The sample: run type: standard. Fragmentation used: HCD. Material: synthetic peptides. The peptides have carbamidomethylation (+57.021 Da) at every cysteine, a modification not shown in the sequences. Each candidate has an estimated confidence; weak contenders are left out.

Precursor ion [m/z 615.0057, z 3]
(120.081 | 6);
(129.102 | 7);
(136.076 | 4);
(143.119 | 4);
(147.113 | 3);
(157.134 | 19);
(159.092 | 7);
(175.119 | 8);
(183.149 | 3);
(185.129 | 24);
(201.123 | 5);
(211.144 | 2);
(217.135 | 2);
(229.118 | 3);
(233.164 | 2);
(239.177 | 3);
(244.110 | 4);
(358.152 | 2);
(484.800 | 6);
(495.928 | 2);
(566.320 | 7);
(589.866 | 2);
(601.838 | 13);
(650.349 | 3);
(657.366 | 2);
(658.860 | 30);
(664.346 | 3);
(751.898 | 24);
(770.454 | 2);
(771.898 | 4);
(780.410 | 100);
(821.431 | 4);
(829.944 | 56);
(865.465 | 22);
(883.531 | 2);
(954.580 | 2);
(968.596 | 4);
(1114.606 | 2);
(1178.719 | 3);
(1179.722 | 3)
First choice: LAVGWNACALLETIRR (confidence 99%)
Elemental formula: C81H135N25O22S | Explained intensity: 84% | Neutral mass: 1841.995 Da
Ion assignments: 175.119 is y1 +R, 566.320 is y9²⁺, 601.838 is y10²⁺ +A, 658.860 is y11²⁺ +N, 751.898 is y12²⁺ +W, 780.410 is y13²⁺ +G, 829.944 is y14²⁺ +V, 865.465 is y15²⁺ +A, 185.129 is b2 +LA, 657.366 is y5-NH3, 770.454 is y6-NH3, 883.531 is y7-NH3, 954.580 is y8-NH3, 1114.606 is y9-NH3, 650.349 is y11-NH3²⁺, 771.898 is y13-NH3²⁺, 821.431 is y14-NH3²⁺, 157.134 is a2, 244.110 is internal GW, 358.152 is internal GWN, 159.092 is imm W